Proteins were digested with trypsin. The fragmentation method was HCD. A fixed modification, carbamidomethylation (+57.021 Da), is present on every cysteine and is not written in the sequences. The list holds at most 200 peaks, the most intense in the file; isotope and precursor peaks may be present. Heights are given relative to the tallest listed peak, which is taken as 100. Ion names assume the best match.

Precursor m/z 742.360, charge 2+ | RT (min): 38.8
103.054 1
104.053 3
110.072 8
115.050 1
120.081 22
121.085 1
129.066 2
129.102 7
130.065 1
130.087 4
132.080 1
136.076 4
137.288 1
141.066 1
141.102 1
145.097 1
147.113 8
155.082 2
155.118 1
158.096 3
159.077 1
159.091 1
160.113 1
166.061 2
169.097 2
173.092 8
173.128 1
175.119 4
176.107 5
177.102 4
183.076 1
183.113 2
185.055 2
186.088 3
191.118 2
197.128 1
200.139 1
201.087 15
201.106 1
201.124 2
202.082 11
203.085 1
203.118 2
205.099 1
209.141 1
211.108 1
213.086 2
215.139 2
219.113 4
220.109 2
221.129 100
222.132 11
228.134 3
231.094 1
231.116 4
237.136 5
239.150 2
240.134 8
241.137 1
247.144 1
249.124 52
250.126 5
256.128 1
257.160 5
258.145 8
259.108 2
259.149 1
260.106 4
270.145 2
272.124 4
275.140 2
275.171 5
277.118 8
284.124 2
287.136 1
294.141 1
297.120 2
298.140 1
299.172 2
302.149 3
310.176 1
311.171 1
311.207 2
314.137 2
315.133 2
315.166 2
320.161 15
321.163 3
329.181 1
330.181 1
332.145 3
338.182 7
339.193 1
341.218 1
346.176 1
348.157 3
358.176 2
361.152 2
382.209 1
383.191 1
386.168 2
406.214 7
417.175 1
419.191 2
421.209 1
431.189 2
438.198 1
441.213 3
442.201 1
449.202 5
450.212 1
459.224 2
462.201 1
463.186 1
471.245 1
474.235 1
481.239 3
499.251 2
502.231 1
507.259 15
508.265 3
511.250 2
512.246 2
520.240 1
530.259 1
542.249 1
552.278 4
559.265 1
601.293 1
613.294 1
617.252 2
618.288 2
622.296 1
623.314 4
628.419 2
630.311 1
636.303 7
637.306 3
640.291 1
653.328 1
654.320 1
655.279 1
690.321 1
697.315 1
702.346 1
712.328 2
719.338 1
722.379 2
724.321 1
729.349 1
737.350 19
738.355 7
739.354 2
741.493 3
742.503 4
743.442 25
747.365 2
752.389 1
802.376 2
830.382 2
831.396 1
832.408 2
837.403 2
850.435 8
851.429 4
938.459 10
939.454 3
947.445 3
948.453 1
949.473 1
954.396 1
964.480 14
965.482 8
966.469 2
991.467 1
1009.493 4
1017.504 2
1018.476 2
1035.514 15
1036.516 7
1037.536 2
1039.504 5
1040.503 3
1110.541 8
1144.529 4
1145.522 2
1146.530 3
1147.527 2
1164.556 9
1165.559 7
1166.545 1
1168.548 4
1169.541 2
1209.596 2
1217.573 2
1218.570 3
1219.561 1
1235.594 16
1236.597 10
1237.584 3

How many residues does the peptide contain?
Residue count: 13.

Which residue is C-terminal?
K = lysine.

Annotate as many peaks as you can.
- y1, 147.113
- y2, 275.171
- y3, 406.214
- y4, 507.259
- y5, 636.303
- y6, 737.350
- y7, 850.435
- y8, 964.480
- y9, 1035.514
- y10, 1164.556
- y11, 1235.594
- b2, 249.124
- b3, 320.161
- b4, 449.202
- b5, 520.240
- b7, 747.365
- y1-H2O, 129.102
- y1-NH3, 130.087
- y2-H2O, 257.160
- y2-NH3, 258.145
- y5-H2O, 618.288
- y6-H2O, 719.338
- y8-NH3, 947.445
- y9-H2O, 1017.504
- y11-H2O, 1217.573
- y11-NH3, 1218.570
- b2-H2O, 231.116
- b3-H2O, 302.149
- b4-H2O, 431.189
- b5-H2O, 502.231
- b6-NH3, 617.252
- b8-NH3, 831.396
- a2, 221.129
- a4, 421.209
- int. AE-CO, 173.092
- int. AE-H2O, 183.076
- int. AN, 186.088
- int. FA-CO, 191.118
- int. LT-H2O, 197.128
- int. NL-CO, 200.139
- int. AE, 201.087
- int. LT, 215.139
- int. FA, 219.113
- int. NL, 228.134
- int. MQ, 260.106
- int. AEA, 272.124
- int. EAN-H2O, 297.120
- int. ANL, 299.172
- int. NLT-H2O, 311.171
- int. TET-H2O, 314.137
- int. EAN, 315.133
- int. NLT, 329.181
- int. TET, 332.145
- int. FAE, 348.157
- int. TMQ, 361.152
- int. AEAN, 386.168
- int. FAEA, 419.191
- int. TETM, 463.186
- M immonium, 104.053
- F immonium, 120.081
- F immonium iso1, 121.085
- a2 iso1, 222.132
- b2 iso1, 250.126
- y2-NH3 iso1, 259.149
- b3 iso1, 321.163
- y4 iso1, 508.265
- y5 iso1, 637.306
- y6 iso1, 738.355
- y6 iso2, 739.354
- y8-NH3 iso1, 948.453
- y8 iso1, 965.482
- y9 iso1, 1036.516
- y10 iso1, 1165.559
- y11 iso1, 1236.597

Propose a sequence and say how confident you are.
TFAEANLTETMQK, probability 99%

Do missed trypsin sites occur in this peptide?
None present.